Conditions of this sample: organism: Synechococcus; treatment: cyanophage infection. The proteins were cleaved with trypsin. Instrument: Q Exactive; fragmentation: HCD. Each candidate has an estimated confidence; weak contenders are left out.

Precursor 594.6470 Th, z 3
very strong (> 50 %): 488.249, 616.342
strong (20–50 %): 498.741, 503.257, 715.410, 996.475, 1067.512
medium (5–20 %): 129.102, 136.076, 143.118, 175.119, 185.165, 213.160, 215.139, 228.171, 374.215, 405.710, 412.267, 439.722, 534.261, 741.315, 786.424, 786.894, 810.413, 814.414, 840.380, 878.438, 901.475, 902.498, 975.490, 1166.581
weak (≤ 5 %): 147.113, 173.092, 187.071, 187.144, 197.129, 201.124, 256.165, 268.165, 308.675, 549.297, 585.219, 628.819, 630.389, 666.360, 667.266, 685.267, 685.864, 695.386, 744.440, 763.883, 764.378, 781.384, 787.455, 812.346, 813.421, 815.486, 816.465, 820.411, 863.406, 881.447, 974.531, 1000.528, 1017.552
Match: (+57.02)-VVRPGEDADAVLEQAR
Match probability: 0.75
Measured neutral mass: 1780.919 Da
Peak labels: y1 175.119 | y3 374.215 | y4 503.257 | y5 616.342 | y5^2+ 308.675 | y6 715.410 | y8 901.475 | y14^2+ 763.883 | y15^2+ 813.421 | b2 256.165 | b3 412.267 | b6 695.386 | b7 810.413 | b7^2+ 405.710 | b8 881.447 | b9 996.475 | b9^2+ 498.741 | b10 1067.512 | b10^2+ 534.261 | b11 1166.581 | a1 129.102 | a2 228.171 | internal-VL-CO 185.165 | internal-GE 187.071 | internal-VL 213.160 | internal-PGEDAD 585.219 | y14^2+ 13C 764.378